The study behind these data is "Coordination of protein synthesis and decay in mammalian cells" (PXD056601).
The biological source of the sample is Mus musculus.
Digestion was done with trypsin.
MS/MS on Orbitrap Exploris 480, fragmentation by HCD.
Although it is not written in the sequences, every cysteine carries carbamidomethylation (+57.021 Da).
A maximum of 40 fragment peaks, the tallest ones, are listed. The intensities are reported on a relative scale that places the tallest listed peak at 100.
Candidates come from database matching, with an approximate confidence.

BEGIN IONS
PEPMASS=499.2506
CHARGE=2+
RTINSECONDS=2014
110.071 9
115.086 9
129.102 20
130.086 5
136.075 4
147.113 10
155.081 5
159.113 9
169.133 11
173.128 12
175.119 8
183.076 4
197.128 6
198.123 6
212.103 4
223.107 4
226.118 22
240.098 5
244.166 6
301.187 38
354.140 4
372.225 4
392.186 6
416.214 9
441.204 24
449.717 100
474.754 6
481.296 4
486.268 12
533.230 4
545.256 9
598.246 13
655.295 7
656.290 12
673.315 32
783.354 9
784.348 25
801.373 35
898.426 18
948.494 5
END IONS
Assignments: y1 +K = 147.113; y2 +P = 244.166; y3 +G = 301.187; y4 +D = 416.214; y5 +E = 545.256; y6 +Q = 673.315; y7 +Q = 801.373; y8 +P = 898.426; y8²⁺ = 449.717; b2 +VP = 197.128; y1-H2O = 129.102; y1-NH3 = 130.086; y6-NH3 = 656.290; y7-NH3 = 784.348; y7-H2O²⁺ = 392.186; y8-NH3²⁺ = 441.204; a2 = 169.133; GP internal = 155.081; PQ-CO internal = 198.123; PQ internal = 226.118; PQQED internal = 598.246
Sequence: VPQQEDGPK
Confidence: 99%
Other possibilities: n/a
Formula: C42H68N12O16
Matched intensity: 77%
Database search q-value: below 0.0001
Protein match: General transcription factor IIF subunit 1 (Gtf2f1, Q3THK3)
Order taken from the database: none